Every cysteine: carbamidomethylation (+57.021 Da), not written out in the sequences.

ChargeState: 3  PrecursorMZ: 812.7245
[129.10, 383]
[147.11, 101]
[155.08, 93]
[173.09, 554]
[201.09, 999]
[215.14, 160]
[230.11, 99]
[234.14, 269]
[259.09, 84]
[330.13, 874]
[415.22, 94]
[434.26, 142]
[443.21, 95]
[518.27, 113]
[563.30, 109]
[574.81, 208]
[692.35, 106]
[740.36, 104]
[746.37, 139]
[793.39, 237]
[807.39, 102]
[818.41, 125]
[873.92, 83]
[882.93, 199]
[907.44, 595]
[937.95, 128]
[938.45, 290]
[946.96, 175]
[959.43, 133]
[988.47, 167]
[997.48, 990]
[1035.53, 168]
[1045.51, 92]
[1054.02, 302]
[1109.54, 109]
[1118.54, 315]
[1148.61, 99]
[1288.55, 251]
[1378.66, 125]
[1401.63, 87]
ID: AEEITQEEKDDLKNTEESLSK (prob. 99%)
Elemental formula: C100H166N26O44
Mass error: -1.4 ppm
Share of listed intensity explained: 94%
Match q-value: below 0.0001
Neutral mass: 2435.152 Da
Labelled peaks: y1-H2O 129.10, y1 147.11, a2 173.09, b2 201.09, int. IT 215.14, int. TQ 230.11, y2 234.14, int. EE 259.09, b3 330.13, a4 415.22, y4 434.26, b4 443.21, y9++ 518.27, y5 563.30, y10++ 574.81, y6 692.35, y7 793.39, y14++ 818.41, y15-H2O++ 873.92, y15++ 882.93, y8 907.44, y16-H2O++ 937.95, y16-NH3++ 938.45, y16++ 946.96, y17-H2O++ 988.47, y17++ 997.48, y9 1035.53, y18-NH3++ 1045.51, y18++ 1054.02, y19-H2O++ 1109.54, y19++ 1118.54, y10 1148.61, b11 1288.55, y12 1378.66, b12 1401.63

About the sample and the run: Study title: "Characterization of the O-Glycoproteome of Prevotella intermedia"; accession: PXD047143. The sample was obtained from Prevotella intermedia ATCC 25611 = DSM 20706. Conditions of this sample: strain: ATCC 25611. Proteolysis was carried out with trypsin. Note that the instrument was Orbitrap Fusion Lumos.